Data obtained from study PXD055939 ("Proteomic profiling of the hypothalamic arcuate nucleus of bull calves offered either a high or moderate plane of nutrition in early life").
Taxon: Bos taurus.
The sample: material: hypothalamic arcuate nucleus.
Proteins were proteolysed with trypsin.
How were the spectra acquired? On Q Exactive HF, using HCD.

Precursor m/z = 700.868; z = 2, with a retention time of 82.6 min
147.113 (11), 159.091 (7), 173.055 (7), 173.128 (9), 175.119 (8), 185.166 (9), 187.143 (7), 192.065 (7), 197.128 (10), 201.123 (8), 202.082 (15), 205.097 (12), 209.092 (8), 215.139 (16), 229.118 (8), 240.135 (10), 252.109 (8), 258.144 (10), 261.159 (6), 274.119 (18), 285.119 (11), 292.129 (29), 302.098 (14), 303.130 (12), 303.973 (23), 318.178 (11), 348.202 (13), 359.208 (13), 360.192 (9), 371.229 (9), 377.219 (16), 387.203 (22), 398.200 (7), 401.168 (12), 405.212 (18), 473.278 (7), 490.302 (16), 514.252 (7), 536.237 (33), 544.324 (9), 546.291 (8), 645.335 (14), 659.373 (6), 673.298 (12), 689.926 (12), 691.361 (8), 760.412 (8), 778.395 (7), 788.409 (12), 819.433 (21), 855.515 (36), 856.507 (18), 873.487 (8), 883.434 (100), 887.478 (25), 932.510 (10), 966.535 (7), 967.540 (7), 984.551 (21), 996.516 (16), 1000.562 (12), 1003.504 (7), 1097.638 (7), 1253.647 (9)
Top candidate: GDEVIVELVENGK
Match probability: 0.90
Modified residues: none; Molecular formula: C60H101N15O23; Monoisotopic mass: 1399.7195 Da; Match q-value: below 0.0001; Source protein: Myosin-11 (MYH11, A0A3Q1LWN6); Location: 55-67; Measured neutral mass: 1399.721 Da; Residues the ladder does not order: G1-D2, V9-E10, N11-G12
Fragment assignments:
147.113 11 y1
159.091 7 none
173.055 7 b2
173.128 9 none
175.119 8 none
185.166 9 none
187.143 7 none
192.065 7 none
197.128 10 none
201.123 8 none
202.082 15 none
205.097 12 none
209.092 8 none
215.139 16 none
229.118 8 none
240.135 10 none
252.109 8 none
258.144 10 none
261.159 6 none
274.119 18 none
285.119 11 none
292.129 29 none
302.098 14 b3
303.130 12 none
303.973 23 none
318.178 11 y3
348.202 13 none
359.208 13 none
360.192 9 none
371.229 9 none
377.219 16 none
387.203 22 none
398.200 7 none
401.168 12 b4
405.212 18 none
473.278 7 none
490.302 16 none
514.252 7 b5
536.237 33 none
544.324 9 none
546.291 8 y5
645.335 14 none
659.373 6 y6
673.298 12 none
689.926 12 none
691.361 8 none
760.412 8 none
778.395 7 none
788.409 12 y7
819.433 21 none
855.515 36 none
856.507 18 none
873.487 8 none
883.434 100 none
887.478 25 y8
932.510 10 none
966.535 7 none
967.540 7 none
984.551 21 none
996.516 16 none
1000.562 12 y9
1003.504 7 none
1097.638 7 none
1253.647 9 none